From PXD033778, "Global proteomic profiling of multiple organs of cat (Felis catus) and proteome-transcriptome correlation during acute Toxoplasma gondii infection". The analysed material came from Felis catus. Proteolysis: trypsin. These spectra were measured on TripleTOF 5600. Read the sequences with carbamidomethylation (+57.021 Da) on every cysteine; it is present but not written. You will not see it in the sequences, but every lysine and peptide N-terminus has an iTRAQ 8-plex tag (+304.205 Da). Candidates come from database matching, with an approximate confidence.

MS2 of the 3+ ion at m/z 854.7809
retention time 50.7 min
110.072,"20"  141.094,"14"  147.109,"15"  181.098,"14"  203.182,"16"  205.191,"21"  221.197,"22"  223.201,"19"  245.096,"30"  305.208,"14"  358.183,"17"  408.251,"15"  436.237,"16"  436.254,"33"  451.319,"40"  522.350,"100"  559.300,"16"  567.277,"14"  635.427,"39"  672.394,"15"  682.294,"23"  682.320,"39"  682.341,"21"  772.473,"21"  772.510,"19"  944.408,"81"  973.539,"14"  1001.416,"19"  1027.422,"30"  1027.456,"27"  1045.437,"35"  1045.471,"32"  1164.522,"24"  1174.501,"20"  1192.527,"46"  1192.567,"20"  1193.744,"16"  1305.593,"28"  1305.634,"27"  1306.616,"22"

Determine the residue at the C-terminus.
Lysine (K).

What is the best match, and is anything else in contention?
  MMDFDTFLPM(+15.99)LQHIAK: 99%

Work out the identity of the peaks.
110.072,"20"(H immonium)  141.094,"14"(n/a)  147.109,"15"(n/a)  181.098,"14"(n/a)  203.182,"16"(n/a)  205.191,"21"(n/a)  221.197,"22"(n/a)  223.201,"19"(n/a)  245.096,"30"(PM(+15.99) internal)  305.208,"14"(n/a)  358.183,"17"(n/a)  408.251,"15"(a(1))  436.237,"16"(n/a)  436.254,"33"(b(1))  451.319,"40"(y(1))  522.350,"100"(y(2))  559.300,"16"(n/a)  567.277,"14"(n/a)  635.427,"39"(y(3))  672.394,"15"(n/a)  682.294,"23"(n/a)  682.320,"39"(b(3))  682.341,"21"(n/a)  772.473,"21"(n/a)  772.510,"19"(y(4))  944.408,"81"(b(5))  973.539,"14"(n/a)  1001.416,"19"(n/a)  1027.422,"30"(n/a)  1027.456,"27"(b(6)-18)  1045.437,"35"(n/a)  1045.471,"32"(b(6))  1164.522,"24"(n/a)  1174.501,"20"(b(7)-18)  1192.527,"46"(b(7))  1192.567,"20"(n/a)  1193.744,"16"(n/a)  1305.593,"28"(n/a)  1305.634,"27"(b(8))  1306.616,"22"(n/a)

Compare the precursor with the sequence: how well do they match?
Error in ppm: -3.8 (calculated m/z 854.7841).